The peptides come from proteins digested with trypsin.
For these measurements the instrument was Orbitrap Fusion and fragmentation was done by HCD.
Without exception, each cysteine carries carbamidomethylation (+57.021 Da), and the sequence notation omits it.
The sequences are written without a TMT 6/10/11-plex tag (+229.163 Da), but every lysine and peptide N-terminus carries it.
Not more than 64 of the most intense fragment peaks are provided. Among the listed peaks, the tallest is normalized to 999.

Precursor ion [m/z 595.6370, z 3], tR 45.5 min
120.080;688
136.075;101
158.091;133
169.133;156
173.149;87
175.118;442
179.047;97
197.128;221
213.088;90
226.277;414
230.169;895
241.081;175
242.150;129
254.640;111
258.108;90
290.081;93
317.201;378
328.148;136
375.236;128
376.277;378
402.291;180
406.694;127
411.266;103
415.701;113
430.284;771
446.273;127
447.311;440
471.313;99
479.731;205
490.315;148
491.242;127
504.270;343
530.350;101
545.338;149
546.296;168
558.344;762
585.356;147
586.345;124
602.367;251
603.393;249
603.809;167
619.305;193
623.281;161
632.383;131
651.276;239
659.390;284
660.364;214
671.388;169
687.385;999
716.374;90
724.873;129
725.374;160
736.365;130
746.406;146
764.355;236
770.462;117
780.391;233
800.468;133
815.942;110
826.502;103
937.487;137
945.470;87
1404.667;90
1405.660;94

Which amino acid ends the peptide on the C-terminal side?
The residue is arginine (R).

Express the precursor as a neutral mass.
Evaluating 3 × (m/z − 1.00728) gives 1783.889 Da.

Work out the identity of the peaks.
175.118	y_1 +R
446.273	y_4 +IAS
545.338	y_5 +V
632.383	y_6 +S
746.406	y_7 +N
491.242	b_2 +TC
651.276	b_3 +C
764.355	b_4 +L
158.091	y_1-NH3
623.281	a_3
736.365	a_4
120.080	F immonium
230.169	tag ion

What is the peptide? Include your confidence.
TCCLFQNSVIASR
How sure: very high

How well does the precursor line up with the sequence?
The deviation from the calculated m/z of 595.6377 is -1.1 ppm.

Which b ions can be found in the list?
b2, b3 and b4.

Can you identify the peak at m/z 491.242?
The peak at m/z 491.242 is b_2: the first 2 residues (TC), charge 1+.